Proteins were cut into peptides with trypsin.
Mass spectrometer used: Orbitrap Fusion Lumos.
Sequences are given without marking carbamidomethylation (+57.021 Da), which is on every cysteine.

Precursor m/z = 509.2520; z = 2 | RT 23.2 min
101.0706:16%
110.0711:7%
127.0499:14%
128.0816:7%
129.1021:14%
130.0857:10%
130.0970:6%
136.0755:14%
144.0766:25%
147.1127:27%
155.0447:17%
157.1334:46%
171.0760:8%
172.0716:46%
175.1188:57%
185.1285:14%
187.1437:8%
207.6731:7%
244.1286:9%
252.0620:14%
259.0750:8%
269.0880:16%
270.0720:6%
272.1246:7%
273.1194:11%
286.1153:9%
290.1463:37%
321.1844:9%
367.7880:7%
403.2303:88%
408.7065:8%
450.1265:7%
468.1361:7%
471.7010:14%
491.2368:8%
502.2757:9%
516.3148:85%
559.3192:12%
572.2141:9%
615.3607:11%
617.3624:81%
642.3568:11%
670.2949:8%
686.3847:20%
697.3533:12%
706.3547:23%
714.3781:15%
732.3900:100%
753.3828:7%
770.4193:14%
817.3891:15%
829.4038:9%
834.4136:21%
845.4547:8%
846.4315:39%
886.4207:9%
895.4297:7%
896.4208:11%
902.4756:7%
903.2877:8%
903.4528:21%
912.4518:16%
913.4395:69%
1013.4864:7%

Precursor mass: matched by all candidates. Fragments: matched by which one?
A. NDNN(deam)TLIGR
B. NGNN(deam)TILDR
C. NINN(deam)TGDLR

Answer: B
In terms of matched b and y ions, the counts are 2 for A, 10 for B and 3 for C.

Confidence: 99%
Matched peaks: 144.0766 is a2, 155.0447 is b2-NH3, 172.0716 is b2, 175.1188 is y1, 269.0880 is b3-NH3, 273.1194 is y2-NH3, 286.1153 is b3, 290.1463 is y2, 403.2303 is y3, 516.3148 is y4, 617.3624 is y5, 714.3781 is y6-H2O, 732.3900 is y6, 829.4038 is y7-NH3, 846.4315 is y7, 886.4207 is y8-NH3, 903.4528 is y8